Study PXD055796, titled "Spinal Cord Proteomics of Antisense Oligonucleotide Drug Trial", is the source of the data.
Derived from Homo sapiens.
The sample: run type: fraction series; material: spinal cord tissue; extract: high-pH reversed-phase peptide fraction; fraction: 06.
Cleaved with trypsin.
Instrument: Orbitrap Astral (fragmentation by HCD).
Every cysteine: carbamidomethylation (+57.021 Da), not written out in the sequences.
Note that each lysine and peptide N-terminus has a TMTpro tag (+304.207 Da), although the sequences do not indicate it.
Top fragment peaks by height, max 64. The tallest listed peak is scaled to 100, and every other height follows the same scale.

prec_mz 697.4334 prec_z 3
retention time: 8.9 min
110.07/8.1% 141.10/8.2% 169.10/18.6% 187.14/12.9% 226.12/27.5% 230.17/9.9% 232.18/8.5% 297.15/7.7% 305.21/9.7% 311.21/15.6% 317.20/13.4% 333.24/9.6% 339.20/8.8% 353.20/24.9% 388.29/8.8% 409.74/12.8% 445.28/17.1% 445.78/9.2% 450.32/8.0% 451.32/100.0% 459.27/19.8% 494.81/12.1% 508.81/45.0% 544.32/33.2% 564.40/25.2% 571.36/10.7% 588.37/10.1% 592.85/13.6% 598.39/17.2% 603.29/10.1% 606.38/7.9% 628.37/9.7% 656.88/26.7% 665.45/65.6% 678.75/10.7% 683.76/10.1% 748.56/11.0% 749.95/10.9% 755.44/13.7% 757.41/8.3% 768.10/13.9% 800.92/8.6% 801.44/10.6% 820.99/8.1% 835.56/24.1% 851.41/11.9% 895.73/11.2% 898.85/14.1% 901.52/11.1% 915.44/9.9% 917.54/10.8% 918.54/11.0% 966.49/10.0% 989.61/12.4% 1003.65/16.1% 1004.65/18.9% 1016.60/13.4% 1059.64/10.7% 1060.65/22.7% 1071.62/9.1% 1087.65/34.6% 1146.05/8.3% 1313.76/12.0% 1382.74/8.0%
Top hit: REDLVVAPAGITLK
Match probability: 0.99
Elemental formula: C82[13C]14H166N20[15N]4O26; Theoretical neutral mass: 2089.2756 Da; Protein: Inosine-5'-monophosphate dehydrogenase 2 (IMPDH2, P12268); Precursor neutral mass: 2089.278 Da
Identified fragments:
| m/z | ion |
|---|---|
| 451.32 | y1 |
| 564.40 | y2 |
| 665.45 | y3 |
| 835.56 | y5 |
| 1003.65 | y7 |
| 353.20 | b3²⁺ |
| 409.74 | b4²⁺ |
| 917.54 | b5 |
| 459.27 | b5²⁺ |
| 1016.60 | b6 |
| 508.81 | b6²⁺ |
| 1087.65 | b7 |
| 544.32 | b7²⁺ |
| 592.85 | b8²⁺ |
| 628.37 | b9²⁺ |
| 656.88 | b10²⁺ |
| 801.44 | b4-NH3 |
| 1059.64 | a7 |
| 141.10 | internal AP-CO |
| 169.10 | internal AP |
| 226.12 | internal PAG |
| 297.15 | internal APAG |
| 339.20 | internal VAPA |
| 305.21 | intact tag |
| 918.54 | b5+i |
| 1004.65 | y7+i |